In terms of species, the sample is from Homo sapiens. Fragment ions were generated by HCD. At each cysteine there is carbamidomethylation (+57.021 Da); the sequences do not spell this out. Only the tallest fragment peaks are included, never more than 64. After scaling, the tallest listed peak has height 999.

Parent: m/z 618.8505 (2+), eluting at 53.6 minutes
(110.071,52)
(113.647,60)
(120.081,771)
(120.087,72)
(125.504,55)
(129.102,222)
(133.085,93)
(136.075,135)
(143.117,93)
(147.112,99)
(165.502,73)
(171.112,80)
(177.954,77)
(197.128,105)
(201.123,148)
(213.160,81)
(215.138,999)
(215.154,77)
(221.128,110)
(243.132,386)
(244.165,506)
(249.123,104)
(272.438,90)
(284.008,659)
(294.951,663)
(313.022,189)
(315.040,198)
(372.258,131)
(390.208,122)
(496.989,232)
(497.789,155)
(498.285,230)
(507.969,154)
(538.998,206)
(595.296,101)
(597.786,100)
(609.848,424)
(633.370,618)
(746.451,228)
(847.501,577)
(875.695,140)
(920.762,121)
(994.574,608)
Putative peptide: EIFTLFNKPK
Certainty: very high
Other contenders: -
PTMs: none
Elemental formula: C60H93N13O15
Monoisotopic mass: 1235.6914 Da
Precursor mass error: -4.0 ppm
Share of listed intensity explained: 59%
Backbone bonds with an ion: 7 of 9
Protein match: Raftlin (RFTN1, Q14699)
Location: 278-287
Precursor neutral mass: 1235.686 Da
Residues the ladder does not order: E1-I2, F6-N7
What each peak is:
ion	m/z
y1	147.112
y2	244.165
y3	372.258
y5	633.370
y6	746.451
y7	847.501
y8	994.574
y8(2+)	497.789
b2	243.132
b3	390.208
y1-H2O	129.102
a2	215.138
precursor-H2O(2+)	609.848
int FT-CO	221.128
int FT	249.123
F immonium	120.081